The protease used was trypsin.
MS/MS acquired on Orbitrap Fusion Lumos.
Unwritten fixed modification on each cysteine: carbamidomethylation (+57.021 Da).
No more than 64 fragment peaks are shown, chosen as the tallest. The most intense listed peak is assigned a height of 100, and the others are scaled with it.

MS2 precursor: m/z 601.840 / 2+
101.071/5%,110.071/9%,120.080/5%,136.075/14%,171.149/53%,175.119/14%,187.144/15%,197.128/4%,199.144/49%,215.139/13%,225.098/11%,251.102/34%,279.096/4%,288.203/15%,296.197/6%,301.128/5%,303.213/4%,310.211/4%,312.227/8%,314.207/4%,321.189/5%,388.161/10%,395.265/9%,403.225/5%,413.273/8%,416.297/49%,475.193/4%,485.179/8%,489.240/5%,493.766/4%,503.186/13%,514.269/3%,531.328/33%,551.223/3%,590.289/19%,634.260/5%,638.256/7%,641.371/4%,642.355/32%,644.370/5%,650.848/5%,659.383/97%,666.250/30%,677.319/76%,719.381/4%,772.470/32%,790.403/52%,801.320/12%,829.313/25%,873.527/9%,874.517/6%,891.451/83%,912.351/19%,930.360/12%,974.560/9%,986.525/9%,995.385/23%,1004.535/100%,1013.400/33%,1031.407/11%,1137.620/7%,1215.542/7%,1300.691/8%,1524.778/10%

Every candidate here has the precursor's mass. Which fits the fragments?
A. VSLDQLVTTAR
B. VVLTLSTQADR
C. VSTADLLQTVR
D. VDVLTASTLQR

Answer: B
How many b and y ions does each candidate match? 1 for A, 10 for B, 1 for C and 1 for D.

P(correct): 99%
Fragment matches:
| m/z | ion |
|---|---|
| 101.071 | immonium Q |
| 171.149 | a2 |
| 175.119 | y1 |
| 187.144 | int LT-CO |
| 197.128 | int LT-H2O |
| 199.144 | b2 |
| 215.139 | int LT |
| 296.197 | int VLT-H2O |
| 312.227 | b3 |
| 314.207 | int VLT |
| 395.265 | b4-H2O |
| 413.273 | b4 |
| 489.240 | y4 |
| 493.766 | y9-H2O++ |
| 590.289 | y5 |
| 677.319 | y6 |
| 790.403 | y7 |
| 891.451 | y8 |
| 986.525 | y9-H2O |
| 1004.535 | y9 |